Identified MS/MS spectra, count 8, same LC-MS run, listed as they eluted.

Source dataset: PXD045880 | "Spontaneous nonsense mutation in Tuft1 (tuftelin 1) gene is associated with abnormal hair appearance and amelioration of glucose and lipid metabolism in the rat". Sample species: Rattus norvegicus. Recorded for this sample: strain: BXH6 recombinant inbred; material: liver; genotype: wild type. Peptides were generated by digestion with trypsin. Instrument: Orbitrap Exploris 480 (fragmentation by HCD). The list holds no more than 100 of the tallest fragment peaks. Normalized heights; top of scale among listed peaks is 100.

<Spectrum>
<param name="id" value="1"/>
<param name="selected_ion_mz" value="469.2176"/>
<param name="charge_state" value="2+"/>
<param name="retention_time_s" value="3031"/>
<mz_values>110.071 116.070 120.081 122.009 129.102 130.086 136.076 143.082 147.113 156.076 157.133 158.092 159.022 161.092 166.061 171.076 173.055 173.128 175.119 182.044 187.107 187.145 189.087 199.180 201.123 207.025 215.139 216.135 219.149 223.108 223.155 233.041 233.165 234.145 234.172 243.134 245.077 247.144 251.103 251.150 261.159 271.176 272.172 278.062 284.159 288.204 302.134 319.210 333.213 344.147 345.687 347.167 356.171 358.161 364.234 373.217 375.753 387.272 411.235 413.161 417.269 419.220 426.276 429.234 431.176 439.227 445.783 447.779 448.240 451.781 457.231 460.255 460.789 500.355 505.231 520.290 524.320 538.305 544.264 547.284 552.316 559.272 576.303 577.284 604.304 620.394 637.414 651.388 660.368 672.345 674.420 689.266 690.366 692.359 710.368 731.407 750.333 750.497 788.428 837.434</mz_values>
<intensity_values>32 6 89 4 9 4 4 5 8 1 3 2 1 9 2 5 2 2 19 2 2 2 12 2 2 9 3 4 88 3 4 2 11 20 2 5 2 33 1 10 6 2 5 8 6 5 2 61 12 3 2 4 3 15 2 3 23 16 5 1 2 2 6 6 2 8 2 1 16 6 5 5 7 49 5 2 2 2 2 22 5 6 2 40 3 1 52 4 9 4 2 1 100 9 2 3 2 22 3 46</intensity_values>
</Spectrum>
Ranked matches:
1. C[Methylthio]GALSIGDR (0.90)
Elemental formula: C36H64N12O13S2 | Calculated monoisotopic mass: 936.4157 Da | Mass error: +5.2 ppm
Peak annotations:
- 547.284: y5
- 175.119: y1
- 207.025: b2
- 660.368: y6
- 278.062: b3
- 460.255: y4
- 347.167: y3
- 122.009: a1
- 788.428: y8
- 731.407: y7
- 158.092: y1-NH3
Probably mixed in: STLHLVLR (2+), giving b2 189.087, y2 288.204, y3 387.272, b4 439.227, y4 500.355, b5 552.316, y5 637.414, b6 651.388, y6 750.497

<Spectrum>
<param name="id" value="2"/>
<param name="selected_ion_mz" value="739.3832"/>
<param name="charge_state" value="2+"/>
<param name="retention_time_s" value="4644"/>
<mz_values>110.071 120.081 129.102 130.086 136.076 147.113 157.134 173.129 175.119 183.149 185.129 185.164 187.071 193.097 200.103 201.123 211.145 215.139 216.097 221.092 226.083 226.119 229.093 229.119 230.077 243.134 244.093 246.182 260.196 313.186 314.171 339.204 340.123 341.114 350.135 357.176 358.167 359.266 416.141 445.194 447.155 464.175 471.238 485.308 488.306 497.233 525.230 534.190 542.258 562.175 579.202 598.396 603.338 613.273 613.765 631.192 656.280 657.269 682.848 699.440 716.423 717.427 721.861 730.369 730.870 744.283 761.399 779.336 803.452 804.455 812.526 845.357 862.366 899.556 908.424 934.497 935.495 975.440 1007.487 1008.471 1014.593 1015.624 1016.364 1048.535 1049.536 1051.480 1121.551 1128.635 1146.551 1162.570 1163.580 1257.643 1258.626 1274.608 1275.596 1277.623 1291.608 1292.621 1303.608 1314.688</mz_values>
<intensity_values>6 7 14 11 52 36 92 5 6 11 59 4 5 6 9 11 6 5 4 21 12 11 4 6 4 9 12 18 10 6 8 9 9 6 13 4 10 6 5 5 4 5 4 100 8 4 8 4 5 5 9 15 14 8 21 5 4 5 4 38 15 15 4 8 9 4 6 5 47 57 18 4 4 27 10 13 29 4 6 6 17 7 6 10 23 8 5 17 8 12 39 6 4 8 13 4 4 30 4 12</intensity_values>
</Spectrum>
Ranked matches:
1. YGENDSLTLPQLK (0.99)
Elemental formula: C65H104N16O23 | Calculated monoisotopic mass: 1476.7460 Da | Mass error: +3.9 ppm
Peak annotations:
- 485.308: y4
- 136.076: Imm-Y
- 699.440: y6
- 147.113: y1
- 899.556: y8
- 221.092: b2
- 812.526: y7
- 1128.635: y10
- 1014.593: y9
- 598.396: y5
- 129.102: y1-H2O
- 350.135: b3
- 1314.688: y12
- 130.086: y1-NH3
- 260.196: y2
- 339.204: internal-LPQ
- 579.202: b5
- 730.870: parent-NH3++
- 730.369: parent-H2O++
- 193.097: a2
- 416.141: internal-GEND
- 464.175: b4
- 562.175: b5-NH3
- 975.440: b9-H2O
- 862.366: b8-H2O
- 447.155: b4-NH3

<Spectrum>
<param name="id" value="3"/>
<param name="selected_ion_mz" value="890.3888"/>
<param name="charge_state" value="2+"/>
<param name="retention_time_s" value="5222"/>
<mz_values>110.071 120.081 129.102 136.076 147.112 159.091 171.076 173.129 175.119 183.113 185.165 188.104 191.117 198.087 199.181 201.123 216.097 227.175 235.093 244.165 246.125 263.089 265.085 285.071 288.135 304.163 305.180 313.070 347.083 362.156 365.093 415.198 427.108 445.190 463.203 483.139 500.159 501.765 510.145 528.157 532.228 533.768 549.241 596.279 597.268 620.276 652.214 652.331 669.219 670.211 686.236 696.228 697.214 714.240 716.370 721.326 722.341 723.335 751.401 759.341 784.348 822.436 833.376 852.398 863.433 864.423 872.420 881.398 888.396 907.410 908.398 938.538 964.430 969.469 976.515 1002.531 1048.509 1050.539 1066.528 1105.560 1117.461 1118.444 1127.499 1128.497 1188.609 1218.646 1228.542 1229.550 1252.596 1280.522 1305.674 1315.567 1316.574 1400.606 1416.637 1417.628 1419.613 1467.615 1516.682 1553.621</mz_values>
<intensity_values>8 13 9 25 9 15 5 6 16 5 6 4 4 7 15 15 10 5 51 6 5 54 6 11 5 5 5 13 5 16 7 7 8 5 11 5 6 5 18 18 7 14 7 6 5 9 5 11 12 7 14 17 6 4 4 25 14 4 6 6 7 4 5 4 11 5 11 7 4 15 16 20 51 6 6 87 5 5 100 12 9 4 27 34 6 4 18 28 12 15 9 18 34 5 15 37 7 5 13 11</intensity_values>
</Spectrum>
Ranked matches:
1. YC[Methylthio]NTWPM[Oxidation]AVSM[Oxidation]LASK (0.99)
Elemental formula: C76H118N18O23S4 | Calculated monoisotopic mass: 1778.7500 Da | Mass error: +7.3 ppm
Peak annotations:
- 1066.528: y10
- 1002.531: y10-CH4SO
- 136.076: Imm-Y
- 528.157: b4
- 510.145: b4-H2O
- 696.228: b5-H2O
- 159.091: Imm-W
- 686.236: a5
- 533.768: y10++
- 313.070: b2
- 1252.596: y11
- 285.071: a2
- 652.331: y6
- 147.112: y1
- 129.102: y1-H2O
- 427.108: b3
- 365.093: internal-C[Methylthio]NT
- 415.198: internal-PM[Oxidation]AV
- 500.159: a4
- 697.214: b5-NH3
- 969.469: y9
- 751.401: y7
- 1188.609: y11-CH4SO
- 1048.509: y10-H2O
- 501.765: y10-CH4SO++
- 347.083: internal-C[Methylthio]NT-H2O
- 305.180: y3
- 714.240: b5
- 822.436: y8

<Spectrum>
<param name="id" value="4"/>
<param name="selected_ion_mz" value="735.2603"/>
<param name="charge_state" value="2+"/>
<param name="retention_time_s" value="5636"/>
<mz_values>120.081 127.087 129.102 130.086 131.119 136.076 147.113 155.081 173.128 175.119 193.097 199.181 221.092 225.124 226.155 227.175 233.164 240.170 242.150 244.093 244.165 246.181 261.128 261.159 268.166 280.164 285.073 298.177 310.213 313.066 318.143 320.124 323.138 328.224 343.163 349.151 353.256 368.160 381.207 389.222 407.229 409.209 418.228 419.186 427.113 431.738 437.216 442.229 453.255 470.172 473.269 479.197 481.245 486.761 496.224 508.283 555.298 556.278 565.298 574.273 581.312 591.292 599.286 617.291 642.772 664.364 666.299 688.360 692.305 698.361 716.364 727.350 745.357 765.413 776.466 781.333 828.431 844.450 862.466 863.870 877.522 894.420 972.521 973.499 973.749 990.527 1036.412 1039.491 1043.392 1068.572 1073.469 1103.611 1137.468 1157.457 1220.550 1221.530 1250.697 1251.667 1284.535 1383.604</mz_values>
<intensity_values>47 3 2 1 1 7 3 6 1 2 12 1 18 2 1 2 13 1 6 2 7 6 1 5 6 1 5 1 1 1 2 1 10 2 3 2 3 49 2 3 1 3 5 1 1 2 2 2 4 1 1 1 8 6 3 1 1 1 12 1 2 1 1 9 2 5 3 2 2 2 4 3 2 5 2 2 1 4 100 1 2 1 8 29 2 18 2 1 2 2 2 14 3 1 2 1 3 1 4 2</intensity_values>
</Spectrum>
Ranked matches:
1. C[Methylthio]YNC[Methylthio]LDPVSSC[Methylthio]K (0.90)
Elemental formula: C57H92N14O19S6 | Calculated monoisotopic mass: 1468.4987 Da | Mass error: +5.0 ppm
Peak annotations:
- 136.076: Imm-Y
- 285.073: a2
- 666.299: y6
- 147.113: y1
- 129.102: y1-H2O
- 781.333: y7
- 1043.392: y9
- 470.172: y4
- 427.113: b3
- 1157.457: y10
- 313.066: b2
- 130.086: y1-NH3
- 894.420: y8
Probably mixed in: GYFIQPTVFGDVK (2+), giving b2 221.092, y2 246.181, b3 368.160, y4 418.228, b4 481.245, y5 565.298, y7 765.413, y8 862.466, y9 990.527, y10 1103.611

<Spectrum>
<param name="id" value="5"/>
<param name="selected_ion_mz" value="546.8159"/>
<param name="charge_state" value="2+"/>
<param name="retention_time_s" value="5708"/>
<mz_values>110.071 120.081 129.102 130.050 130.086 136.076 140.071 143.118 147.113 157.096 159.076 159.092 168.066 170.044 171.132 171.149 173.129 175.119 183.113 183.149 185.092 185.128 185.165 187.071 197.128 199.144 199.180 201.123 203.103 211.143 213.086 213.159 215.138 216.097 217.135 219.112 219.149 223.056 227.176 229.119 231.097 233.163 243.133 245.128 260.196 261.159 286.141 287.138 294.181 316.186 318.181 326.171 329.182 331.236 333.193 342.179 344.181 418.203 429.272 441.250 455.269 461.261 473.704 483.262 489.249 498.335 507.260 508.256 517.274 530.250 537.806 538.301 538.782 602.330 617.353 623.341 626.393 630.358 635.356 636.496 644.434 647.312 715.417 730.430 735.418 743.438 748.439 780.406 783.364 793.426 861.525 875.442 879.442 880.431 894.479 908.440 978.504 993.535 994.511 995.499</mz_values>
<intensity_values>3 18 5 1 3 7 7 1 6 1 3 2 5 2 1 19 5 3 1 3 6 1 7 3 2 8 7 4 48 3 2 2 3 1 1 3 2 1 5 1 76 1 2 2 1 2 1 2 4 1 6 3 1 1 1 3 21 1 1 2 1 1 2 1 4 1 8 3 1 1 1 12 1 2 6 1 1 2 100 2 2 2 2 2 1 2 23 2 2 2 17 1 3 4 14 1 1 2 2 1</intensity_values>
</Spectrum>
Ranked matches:
1. VVTC[Methylthio]SLLALK (0.90)
Elemental formula: C48H89N11O13S2 | Calculated monoisotopic mass: 1091.6083 Da | Mass error: +8.2 ppm
Peak annotations:
- 171.149: a2
- 894.479: y8
- 538.301: parent-NH3++
- 199.144: b2
- 147.113: y1
- 129.102: y1-H2O
- 130.086: y1-NH3
- 793.426: y7
- 644.434: y6
- 260.196: y2
- 331.236: y3
- 537.806: parent-H2O++

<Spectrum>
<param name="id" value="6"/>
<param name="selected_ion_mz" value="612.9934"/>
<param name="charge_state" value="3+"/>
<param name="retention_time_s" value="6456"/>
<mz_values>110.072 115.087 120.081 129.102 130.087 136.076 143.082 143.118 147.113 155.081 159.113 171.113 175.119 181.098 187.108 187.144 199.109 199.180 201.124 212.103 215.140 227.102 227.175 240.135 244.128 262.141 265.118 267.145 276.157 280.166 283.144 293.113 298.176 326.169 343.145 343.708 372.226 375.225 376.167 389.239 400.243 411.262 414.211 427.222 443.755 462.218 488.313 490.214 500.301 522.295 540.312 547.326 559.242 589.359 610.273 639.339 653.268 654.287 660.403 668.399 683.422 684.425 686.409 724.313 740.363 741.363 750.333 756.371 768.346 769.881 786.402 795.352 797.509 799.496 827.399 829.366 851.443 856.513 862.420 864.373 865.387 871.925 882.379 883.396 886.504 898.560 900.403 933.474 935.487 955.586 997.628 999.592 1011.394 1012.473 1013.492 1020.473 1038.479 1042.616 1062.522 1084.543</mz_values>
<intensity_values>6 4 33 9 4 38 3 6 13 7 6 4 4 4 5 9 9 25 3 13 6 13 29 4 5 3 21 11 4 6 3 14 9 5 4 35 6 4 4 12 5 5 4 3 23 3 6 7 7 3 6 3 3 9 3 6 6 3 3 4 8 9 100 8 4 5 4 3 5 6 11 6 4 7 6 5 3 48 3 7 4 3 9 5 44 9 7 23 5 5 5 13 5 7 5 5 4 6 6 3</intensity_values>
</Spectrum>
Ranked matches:
1. GGPMFYAASVGLPTVLEK (0.99)
Elemental formula: C85H133N19O24S | Calculated monoisotopic mass: 1835.9492 Da | Mass error: +5.0 ppm
Peak annotations:
- 686.409: y6
- 856.513: y8
- 136.076: Imm-Y
- 343.708: y6++
- 120.081: Imm-F
- 212.103: b3
- 147.113: y1
- 389.239: y3
- 882.379: b9
- 199.109: internal-PT
- 129.102: y1-H2O
- 298.176: internal-PTV
- 589.359: y5
- 724.313: b7
- 155.081: internal-GP
- 490.214: b5
- 799.496: y7
- 864.373: b9-H2O
- 143.118: internal-GL-CO
- 653.268: b6
- 1042.616: y10
- 280.166: internal-PTV-H2O
- 159.113: internal-SV-CO
- 795.352: b8
- 488.313: y4
- 411.262: internal-LPTV
- 955.586: y9
- 1020.473: b11-H2O
- 400.243: y7++
- 244.128: internal-SVG
- 187.108: internal-SV
- 181.098: internal-PT-H2O
- 171.113: internal-GL
- 115.087: internal-AA-CO
- 668.399: y6-H2O
- 276.157: y2
- 130.087: y1-NH3
- 343.145: b4
- 1038.479: b11
- 376.167: internal-PMF
- 201.124: internal-TV
- 462.218: a5
- 143.082: internal-AA
- 610.273: internal-PMFYA

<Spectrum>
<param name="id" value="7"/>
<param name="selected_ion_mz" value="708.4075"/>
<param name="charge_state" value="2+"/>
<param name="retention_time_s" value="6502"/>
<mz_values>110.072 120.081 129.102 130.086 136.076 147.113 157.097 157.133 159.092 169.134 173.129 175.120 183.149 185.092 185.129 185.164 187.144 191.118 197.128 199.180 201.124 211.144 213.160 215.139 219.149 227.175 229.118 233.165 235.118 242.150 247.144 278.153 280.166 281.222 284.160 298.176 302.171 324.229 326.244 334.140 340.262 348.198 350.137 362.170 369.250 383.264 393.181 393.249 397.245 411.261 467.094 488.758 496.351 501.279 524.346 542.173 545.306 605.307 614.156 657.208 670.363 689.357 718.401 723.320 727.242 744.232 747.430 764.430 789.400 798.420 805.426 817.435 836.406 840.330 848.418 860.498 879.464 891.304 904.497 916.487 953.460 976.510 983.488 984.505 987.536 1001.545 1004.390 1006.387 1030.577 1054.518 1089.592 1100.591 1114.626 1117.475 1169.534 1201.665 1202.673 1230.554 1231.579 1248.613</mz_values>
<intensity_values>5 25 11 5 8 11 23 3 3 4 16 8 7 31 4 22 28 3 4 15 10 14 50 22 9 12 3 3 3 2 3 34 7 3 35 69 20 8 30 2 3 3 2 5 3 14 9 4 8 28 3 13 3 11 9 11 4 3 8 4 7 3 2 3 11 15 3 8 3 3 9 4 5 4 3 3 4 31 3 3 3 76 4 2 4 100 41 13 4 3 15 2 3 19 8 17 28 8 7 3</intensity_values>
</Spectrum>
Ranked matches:
1. TLSIPVSLLMGER (0.90)
Elemental formula: C62H110N16O19S | Calculated monoisotopic mass: 1414.7854 Da | Mass error: +10.6 ppm
Peak annotations:
- 1001.545: y9
- 298.176: internal-SIP
- 284.160: b3-H2O
- 187.144: a2
- 411.261: internal-LSIP
- 215.139: b2
- 302.171: b3
- 1201.665: y11
- 501.279: y9++
- 805.426: y7
- 397.245: b4-H2O
- 175.120: y1
- 280.166: internal-SIP-H2O
- 197.128: b2-H2O
- 904.497: y8
- 1114.626: y10
- 605.307: y5
- 718.401: y6
- 984.505: y9-NH3

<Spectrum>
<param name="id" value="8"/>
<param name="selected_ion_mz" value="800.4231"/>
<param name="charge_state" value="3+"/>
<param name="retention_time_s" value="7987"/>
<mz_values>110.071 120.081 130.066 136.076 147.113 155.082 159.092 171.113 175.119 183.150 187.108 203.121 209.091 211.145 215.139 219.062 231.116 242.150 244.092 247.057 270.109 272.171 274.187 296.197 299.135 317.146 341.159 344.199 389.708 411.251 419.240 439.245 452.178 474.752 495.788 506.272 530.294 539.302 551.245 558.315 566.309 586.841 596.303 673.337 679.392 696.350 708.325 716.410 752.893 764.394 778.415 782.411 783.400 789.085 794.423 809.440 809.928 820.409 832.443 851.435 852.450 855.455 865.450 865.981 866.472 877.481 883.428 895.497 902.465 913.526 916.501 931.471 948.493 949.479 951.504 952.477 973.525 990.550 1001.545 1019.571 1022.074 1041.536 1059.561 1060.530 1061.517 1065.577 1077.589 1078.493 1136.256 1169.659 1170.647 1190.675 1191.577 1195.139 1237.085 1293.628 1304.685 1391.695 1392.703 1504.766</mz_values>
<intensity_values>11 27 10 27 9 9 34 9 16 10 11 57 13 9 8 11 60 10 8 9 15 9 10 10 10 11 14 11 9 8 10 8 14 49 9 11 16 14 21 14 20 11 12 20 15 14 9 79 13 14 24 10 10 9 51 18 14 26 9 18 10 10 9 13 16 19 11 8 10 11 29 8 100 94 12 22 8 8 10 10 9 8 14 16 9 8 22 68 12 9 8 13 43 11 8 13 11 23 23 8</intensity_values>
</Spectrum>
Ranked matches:
1. QPENVTLLLSLLEEFDFHVR (0.99)
Elemental formula: C110H171N27O33 | Calculated monoisotopic mass: 2398.2533 Da | Mass error: -2.4 ppm
Peak annotations:
- 1078.493: y8
- 794.423: parent-H2O+++
- 1191.577: y9
- 916.501: y15++
- 120.081: Imm-F
- 820.409: y6
- 1392.703: y11 isotope
- 1391.695: y11
- 1077.589: b10-H2O
- 551.245: b5-NH3
- 673.337: y5
- 877.481: b8-H2O
- 809.440: y13++
- 175.119: y1
- 696.350: y11++
- 558.315: y4
- 452.178: b4-NH3
- 764.394: b7-H2O
- 209.091: b2-NH3
- 865.981: y14++
- 1190.675: b11-H2O
- 752.893: y12++
- 110.071: Imm-H
- 782.411: b7
- 274.187: y2
- 1504.766: y12
- 895.497: b8
- 411.251: y3
- 990.550: b9-H2O